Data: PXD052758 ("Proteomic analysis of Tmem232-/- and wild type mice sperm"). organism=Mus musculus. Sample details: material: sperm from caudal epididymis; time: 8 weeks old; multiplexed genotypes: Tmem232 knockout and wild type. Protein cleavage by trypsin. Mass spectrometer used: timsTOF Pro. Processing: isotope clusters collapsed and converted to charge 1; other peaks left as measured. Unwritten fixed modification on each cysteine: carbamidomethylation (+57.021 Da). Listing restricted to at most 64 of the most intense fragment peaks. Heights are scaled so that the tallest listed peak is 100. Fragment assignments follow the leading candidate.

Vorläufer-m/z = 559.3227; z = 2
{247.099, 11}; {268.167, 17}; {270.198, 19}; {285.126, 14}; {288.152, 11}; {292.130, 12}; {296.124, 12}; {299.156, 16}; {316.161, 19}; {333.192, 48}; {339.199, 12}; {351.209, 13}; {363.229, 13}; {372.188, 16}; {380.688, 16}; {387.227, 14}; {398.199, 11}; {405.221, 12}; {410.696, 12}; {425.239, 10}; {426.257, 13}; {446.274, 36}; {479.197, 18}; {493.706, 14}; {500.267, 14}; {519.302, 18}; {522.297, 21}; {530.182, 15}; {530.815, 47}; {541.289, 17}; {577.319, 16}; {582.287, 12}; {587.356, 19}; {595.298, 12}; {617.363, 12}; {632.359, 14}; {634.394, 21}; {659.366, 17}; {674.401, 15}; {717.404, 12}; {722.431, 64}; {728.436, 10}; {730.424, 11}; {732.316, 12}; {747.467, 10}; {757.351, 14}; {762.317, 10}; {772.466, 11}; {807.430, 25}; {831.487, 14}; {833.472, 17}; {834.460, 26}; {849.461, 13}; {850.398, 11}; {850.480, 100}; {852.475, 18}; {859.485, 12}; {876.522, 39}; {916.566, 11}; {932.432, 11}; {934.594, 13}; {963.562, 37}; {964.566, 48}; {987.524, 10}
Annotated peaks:
y(2)+: 333.192
y(3)+: 446.274
y(5)+: 722.431
y(6)+: 850.480
y(7)+: 963.562
y(8)++: 530.815
b(3)+: 268.167
y(2)-NH3+: 316.161
y(6)-NH3+: 833.472
y(8)-NH3++: 522.297
PIQYII internal: 728.436
Peptide: GPIQYIIWK 99%
Modified residues: none
Chemical formula: C56H84N12O12
Precursor error: -2.1 ppm
Explained intensity: 34%
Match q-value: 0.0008
From protein: E3 ubiquitin-protein ligase TRIM69 (Trim69, Q80X56)